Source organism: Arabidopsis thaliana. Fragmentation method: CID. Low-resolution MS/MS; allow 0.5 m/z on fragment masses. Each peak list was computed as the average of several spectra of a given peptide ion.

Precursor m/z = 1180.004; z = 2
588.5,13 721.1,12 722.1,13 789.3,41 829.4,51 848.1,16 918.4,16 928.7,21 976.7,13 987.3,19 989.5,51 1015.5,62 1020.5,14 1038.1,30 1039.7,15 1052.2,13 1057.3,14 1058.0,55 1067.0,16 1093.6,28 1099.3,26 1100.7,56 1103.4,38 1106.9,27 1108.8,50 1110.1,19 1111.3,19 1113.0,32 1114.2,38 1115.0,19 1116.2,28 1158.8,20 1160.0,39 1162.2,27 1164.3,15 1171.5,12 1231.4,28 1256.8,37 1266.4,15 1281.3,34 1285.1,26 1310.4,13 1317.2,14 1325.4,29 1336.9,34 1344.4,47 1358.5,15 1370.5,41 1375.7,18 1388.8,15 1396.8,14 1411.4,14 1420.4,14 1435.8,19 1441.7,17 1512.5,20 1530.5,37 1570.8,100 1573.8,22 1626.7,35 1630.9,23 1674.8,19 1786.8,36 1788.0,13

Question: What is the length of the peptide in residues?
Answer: A total of 19 residues.

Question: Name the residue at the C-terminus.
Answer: Residue: glutamate (E).

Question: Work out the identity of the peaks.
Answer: 789.3 y6; 918.4 y7; 989.5 y8; 1103.4 y9; 1231.4 y10; 1344.4 y11; 1530.5 y12; 829.4 b7; 1015.5 b8; 1256.8 b10; 1441.7 b12; 1570.8 b13; 1786.8 b15; 1512.5 y12-H2O; 1674.8 y14-H3PO4; 1788.0 b15 iso1

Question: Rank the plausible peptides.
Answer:
1. [Dimethyl]-NVTPFIEWLQNAESES[Phospho]EEE: 0.95